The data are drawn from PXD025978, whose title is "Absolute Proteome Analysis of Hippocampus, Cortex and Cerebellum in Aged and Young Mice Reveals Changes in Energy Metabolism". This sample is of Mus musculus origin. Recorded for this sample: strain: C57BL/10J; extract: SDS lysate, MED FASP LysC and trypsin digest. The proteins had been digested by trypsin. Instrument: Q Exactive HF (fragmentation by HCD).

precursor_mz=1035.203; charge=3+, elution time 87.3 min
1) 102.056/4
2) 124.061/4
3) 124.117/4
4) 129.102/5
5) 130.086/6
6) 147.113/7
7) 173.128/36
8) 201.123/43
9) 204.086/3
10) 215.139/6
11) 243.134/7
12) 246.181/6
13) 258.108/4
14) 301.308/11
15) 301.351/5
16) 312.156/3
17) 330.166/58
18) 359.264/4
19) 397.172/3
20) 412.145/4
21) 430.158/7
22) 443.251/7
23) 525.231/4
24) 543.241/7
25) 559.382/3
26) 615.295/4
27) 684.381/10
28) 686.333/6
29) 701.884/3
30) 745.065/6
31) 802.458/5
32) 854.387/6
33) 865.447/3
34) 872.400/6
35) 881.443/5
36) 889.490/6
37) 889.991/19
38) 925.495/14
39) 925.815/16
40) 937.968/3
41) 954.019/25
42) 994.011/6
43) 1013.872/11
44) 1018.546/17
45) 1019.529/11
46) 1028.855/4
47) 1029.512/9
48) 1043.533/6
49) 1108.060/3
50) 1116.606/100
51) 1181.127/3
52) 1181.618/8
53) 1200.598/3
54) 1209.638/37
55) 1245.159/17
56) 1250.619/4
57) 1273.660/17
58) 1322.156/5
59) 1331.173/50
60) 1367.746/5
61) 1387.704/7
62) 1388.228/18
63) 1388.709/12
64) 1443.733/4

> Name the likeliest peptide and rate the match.
SLELN[+0.9840]GAGEPVEGAPRASPGPGGLSGGESLLVK, probability 0.99

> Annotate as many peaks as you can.
102.056 = immonium E; 129.102 = y1-H2O+; 130.086 = y1-NH3+; 147.113 = y1+; 173.128 = a2+; 201.123 = b2+; 215.139 = internal-LE-CO; 243.134 = internal-LE; 246.181 = y2+; 258.108 = internal-AGE; 312.156 = b3-H2O+; 330.166 = b3+; 359.264 = y3+; 443.251 = b4+; 559.382 = y5+; 615.295 = b6+; 684.381 = y15++; 686.333 = b7+; 802.458 = y8+; 854.387 = b9-H2O+; 872.400 = b9+; 889.490 = y9+; 889.991 = y19++; 925.495 = y20++; 954.019 = y21++; 1018.546 = y22++; 1029.512 = parent-NH3+++; 1108.060 = b24++; 1116.606 = y12+; 1181.127 = y25++; 1209.638 = y26++; 1245.159 = y27++; 1273.660 = y28++; 1322.156 = y29-H2O++; 1331.173 = y29++; 1367.746 = y15+; 1387.704 = y30++; 1443.733 = y31-NH3++

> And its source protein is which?
Striatin-4 (Strn4, P58404), residues 206 to 238.

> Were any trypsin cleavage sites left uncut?
The missed-cleavage count is 1, with no cut after R16.